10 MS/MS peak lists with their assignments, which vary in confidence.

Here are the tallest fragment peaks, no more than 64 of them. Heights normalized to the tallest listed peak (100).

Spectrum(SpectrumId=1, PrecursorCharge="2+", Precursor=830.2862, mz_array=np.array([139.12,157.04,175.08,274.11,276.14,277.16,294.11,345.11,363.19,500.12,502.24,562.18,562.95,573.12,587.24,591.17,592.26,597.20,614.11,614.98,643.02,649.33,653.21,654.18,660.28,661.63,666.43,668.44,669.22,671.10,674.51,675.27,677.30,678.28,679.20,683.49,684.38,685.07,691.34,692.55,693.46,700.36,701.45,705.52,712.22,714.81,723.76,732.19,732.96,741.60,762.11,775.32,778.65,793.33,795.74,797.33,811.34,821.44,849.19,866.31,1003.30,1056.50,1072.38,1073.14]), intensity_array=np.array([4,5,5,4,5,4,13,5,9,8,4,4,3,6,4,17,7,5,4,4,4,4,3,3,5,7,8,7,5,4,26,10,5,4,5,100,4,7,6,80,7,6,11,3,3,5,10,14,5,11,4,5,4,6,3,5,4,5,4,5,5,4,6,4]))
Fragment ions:
683.49	y10++
692.55	b10++
591.17	y5+
294.11	b2+
363.19	y3+ or b3-H3PO4+
500.12	b4-H3PO4+
592.26	y5+ isotope
797.33	y7-H3PO4+
660.28	y6-H3PO4+
175.08	y1+
157.04	y1-H2O+
345.11	y3-H2O+
Peptide call: RHS[Phospho]HS[Phospho]HS[Phospho]PMSTR
Certainty: 0.45
Other candidates: RHSHS[Phospho]HS[Phospho]PMS[Phospho]TR, 0.20; RHS[Phospho]HSHS[Phospho]PMS[Phospho]TR, 0.20; RHS[Phospho]HS[Phospho]HSPMS[Phospho]TR, 0.10
Species: Mus musculus

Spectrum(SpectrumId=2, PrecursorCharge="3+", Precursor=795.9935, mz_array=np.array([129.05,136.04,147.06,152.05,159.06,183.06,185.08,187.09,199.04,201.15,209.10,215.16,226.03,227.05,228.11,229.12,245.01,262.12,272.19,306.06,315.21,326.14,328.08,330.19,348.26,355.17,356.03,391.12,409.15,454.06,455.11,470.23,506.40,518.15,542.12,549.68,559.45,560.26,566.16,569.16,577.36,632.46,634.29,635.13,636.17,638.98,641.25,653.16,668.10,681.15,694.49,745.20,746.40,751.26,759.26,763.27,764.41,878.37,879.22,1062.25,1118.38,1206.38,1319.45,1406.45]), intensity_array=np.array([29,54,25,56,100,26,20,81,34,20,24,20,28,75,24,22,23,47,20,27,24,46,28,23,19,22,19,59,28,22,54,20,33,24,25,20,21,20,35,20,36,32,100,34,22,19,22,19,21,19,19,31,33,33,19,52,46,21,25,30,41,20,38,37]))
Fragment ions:
634.29	y6+
159.06	a2+
187.09	b2+
391.12	y3+
262.12	y2+
577.36	y5+
635.13	y6+ isotope
506.40	y4+
315.21	b3+
878.37	y8+
681.15	y14++
Peptide call: SVQPEVELSGGSGS[Phospho]GGDEGADESR
Certainty: 0.65
Other candidates: SVQPEVELS[Phospho]GGSGSGGDEGADESR, 0.15; SVQPEVELSGGS[Phospho]GSGGDEGADESR, 0.15
Species: Mus musculus

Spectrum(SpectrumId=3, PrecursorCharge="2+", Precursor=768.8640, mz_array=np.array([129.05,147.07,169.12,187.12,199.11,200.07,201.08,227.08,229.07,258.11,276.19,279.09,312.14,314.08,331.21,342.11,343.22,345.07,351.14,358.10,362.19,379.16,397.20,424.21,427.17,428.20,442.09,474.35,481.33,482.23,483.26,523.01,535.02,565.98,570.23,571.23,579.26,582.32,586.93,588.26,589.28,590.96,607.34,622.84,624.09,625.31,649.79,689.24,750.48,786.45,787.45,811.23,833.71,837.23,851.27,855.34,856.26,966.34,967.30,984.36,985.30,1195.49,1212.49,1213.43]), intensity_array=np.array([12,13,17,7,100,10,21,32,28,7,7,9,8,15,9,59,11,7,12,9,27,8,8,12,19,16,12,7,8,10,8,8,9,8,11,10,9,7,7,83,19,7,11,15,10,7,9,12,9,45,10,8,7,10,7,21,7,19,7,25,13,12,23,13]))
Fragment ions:
199.11	a2+
588.26	y5+
342.11	b3+
786.45	y7+
227.08	b2+
362.19	y3+
984.36	y9-H3PO4+
1212.49	y11-H3PO4+
855.34	y8-H3PO4+
427.17	a4+
589.28	y5+ isotope
314.08	a3+
1213.43	y11-H3PO4+ isotope
985.30	y9-H3PO4+ isotope
147.07	y1+
1195.49	y10+
129.05	y1-H2O+
689.24	y6+
570.23	y5-H2O+
787.45	y7+ isotope
750.48	b7-H3PO4+
258.11	y2-NH3+
856.26	y8-H3PO4+ isotope
851.27	b8-H3PO4+
Peptide call: LIDLES[Phospho]PTPESQK
Certainty: 0.99
Other candidates: nothing close
Precursor mass error: +0.9 ppm
Species: Mus musculus

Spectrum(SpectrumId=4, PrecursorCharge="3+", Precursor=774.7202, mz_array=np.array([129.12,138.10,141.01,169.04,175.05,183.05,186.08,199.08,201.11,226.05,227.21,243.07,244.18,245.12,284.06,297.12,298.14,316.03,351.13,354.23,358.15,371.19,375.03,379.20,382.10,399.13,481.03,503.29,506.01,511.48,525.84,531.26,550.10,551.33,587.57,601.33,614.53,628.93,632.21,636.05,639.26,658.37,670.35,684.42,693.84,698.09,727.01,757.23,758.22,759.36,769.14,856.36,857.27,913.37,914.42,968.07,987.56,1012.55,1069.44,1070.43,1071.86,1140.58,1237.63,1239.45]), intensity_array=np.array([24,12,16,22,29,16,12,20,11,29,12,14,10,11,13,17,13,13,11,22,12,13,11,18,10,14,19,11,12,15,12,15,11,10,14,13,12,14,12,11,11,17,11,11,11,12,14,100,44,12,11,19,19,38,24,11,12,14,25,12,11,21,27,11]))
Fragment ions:
757.23	y6+
758.22	y6+ isotope
913.37	y8+
175.05	y1+
1237.63	y12+
1069.44	y10+
129.12	b2++
914.42	y8+ isotope
1140.58	y11+
856.36	y7+
379.20	y6++
531.26	y4+
1012.55	y9+
1070.43	y10+ isotope
968.07	b20-H3PO4++
670.35	b5+
Peptide call: KQS[Phospho]VFGASSLPAGVGVPEQLDR
Certainty: 0.90
Other candidates: KQSVFGASS[Phospho]LPAGVGVPEQLDR, 0.05
Precursor mass error: -1.3 ppm
Species: Mus musculus

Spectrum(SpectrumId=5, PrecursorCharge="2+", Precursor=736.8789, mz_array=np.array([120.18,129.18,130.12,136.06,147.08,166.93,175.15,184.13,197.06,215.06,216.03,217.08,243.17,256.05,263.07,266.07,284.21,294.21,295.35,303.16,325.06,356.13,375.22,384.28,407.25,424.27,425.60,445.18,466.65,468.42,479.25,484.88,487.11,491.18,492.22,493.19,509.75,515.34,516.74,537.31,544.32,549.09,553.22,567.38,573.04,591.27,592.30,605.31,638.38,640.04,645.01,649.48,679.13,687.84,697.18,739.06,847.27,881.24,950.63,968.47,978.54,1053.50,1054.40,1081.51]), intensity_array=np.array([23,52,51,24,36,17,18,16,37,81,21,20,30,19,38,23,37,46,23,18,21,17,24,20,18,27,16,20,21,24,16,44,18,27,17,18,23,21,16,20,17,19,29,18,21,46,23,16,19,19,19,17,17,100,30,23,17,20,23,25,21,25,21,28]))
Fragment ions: no assignments
Peptide call: none found

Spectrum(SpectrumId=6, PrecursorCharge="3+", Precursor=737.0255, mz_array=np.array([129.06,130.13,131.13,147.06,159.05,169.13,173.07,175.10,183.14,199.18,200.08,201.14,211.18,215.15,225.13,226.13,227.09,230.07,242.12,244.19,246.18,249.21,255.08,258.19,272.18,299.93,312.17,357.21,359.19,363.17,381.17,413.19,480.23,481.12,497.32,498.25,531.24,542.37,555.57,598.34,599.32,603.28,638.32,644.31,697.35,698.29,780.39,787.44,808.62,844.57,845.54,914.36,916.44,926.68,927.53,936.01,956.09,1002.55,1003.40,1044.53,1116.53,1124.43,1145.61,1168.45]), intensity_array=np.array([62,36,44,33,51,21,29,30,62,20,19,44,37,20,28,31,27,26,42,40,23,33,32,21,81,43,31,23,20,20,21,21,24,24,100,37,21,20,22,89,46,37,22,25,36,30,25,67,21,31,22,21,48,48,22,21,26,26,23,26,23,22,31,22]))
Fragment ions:
497.32	y4+
598.34	y5+
272.18	y2+
916.44	b8-H2O+
599.32	y5+ isotope
242.12	b2+
498.25	y4+ isotope
697.35	y6+
249.21	y4++
844.57	y7+
175.10	y1+
225.13	b2-NH3+
480.23	y4-NH3+ or y8++
638.32	y11++
936.01	y16++
Peptide call: LQPLTS[Phospho]VDSDNDFVTPKPR
Certainty: 0.60
Other candidates: LQPLT[Phospho]SVDSDNDFVTPKPR, 0.30; LQPLTSVDS[Phospho]DNDFVTPKPR, 0.05
Species: Mus musculus

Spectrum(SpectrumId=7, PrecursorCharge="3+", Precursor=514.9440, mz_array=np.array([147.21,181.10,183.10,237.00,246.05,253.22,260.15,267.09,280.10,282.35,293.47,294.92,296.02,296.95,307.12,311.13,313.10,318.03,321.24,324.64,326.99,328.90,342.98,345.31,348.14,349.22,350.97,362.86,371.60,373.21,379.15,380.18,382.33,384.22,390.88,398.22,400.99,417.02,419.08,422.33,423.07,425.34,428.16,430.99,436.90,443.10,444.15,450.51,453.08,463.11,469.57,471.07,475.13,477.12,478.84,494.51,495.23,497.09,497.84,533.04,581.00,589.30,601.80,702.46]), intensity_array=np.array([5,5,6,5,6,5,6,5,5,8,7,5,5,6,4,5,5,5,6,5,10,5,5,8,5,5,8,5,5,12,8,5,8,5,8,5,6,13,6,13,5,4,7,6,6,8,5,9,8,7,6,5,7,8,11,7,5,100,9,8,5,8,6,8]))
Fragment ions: no assignments
Peptide call: not identified

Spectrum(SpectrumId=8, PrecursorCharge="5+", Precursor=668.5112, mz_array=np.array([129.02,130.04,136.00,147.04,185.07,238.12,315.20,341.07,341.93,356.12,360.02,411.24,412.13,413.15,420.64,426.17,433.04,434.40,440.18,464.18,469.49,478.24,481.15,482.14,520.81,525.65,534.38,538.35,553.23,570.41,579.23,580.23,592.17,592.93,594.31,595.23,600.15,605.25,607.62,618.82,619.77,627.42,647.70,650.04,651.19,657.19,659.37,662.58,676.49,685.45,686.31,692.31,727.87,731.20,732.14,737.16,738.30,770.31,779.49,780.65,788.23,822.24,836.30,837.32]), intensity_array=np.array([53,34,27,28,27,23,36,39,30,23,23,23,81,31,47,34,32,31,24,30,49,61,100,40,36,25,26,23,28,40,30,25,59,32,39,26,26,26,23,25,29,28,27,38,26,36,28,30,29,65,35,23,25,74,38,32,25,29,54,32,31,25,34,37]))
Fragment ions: no assignments
Peptide call: no confident match

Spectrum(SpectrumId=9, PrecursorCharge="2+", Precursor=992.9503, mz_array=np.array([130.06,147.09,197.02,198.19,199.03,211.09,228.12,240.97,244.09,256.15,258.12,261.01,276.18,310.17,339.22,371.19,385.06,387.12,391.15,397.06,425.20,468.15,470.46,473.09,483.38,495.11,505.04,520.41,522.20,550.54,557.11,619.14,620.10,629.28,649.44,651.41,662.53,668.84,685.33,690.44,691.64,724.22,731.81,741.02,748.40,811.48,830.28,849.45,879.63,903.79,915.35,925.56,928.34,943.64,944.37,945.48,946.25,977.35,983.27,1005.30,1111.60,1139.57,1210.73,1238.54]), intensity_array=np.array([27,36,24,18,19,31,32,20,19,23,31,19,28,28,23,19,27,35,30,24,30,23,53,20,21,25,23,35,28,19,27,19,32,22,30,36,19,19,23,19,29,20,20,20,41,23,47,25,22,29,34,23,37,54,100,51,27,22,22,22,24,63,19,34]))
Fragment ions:
1139.57	b11-H3PO4+
943.64	precursor-H3PO4++
830.28	b8-H3PO4+ or y15-H3PO4++
748.40	y6+
928.34	b8+
147.09	y1+
1238.54	b12-H3PO4+
620.10	b12-H3PO4++
228.12	b2+
258.12	y2-H2O+
211.09	b2-NH3+
391.15	b3+
649.44	y5+
276.18	y2+
130.06	y1-NH3+
879.63	y15++
668.84	b12++
Peptide call: ARYPS[Phospho]GSEIPVVEDEEK
Certainty: 0.70
Other candidates: ARYPSGS[Phospho]EIPVVEDEEK, 0.30

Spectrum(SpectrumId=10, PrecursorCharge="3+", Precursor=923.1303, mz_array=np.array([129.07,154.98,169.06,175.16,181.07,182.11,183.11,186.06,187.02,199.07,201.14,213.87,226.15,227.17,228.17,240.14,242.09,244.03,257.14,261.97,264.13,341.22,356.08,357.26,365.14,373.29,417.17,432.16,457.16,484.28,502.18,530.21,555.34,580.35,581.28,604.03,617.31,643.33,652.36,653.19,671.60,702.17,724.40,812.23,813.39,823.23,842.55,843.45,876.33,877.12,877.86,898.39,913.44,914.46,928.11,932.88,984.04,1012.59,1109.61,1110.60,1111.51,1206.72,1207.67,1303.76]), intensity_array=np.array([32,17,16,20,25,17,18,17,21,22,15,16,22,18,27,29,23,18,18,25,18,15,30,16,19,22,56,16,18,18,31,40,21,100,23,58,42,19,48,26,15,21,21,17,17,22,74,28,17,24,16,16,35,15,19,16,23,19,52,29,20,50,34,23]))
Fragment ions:
842.55	y7+
604.03	y11++
417.17	b4+
1109.61	y10+
1206.72	y11+
652.36	y12++
617.31	y5+
530.21	b5+
913.44	y8+
1207.67	y11+ isotope
502.18	a5+ or y4-H2O+
1110.60	y10+ isotope
843.45	y7+ isotope
1303.76	y12+
373.29	y6++
555.34	y10++
187.02	b2+
175.16	y1+
928.11	b17++
643.33	b6+
1012.59	y9+
169.06	b2-H2O+
Peptide call: ADDDIIQKPAETS[Phospho]PPPVAPKPMTLR
Certainty: 0.85
Other candidates: ADDDIIQKPAET[Phospho]SPPPVAPKPMTLR, 0.10
Precursor mass error: +1.0 ppm
Species: Mus musculus

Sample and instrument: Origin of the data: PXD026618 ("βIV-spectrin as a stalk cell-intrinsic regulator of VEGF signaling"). The biological material was derived from Mus musculus. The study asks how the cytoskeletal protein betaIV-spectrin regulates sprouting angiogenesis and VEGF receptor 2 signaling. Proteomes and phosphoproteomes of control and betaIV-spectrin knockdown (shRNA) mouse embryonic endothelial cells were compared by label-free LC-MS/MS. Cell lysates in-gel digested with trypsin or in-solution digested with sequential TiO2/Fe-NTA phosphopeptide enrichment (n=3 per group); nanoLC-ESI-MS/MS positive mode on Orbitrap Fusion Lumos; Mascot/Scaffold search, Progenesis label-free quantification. Instrument used: Orbitrap Fusion Lumos. The fragment scans are low resolution (about ±0.5 m/z).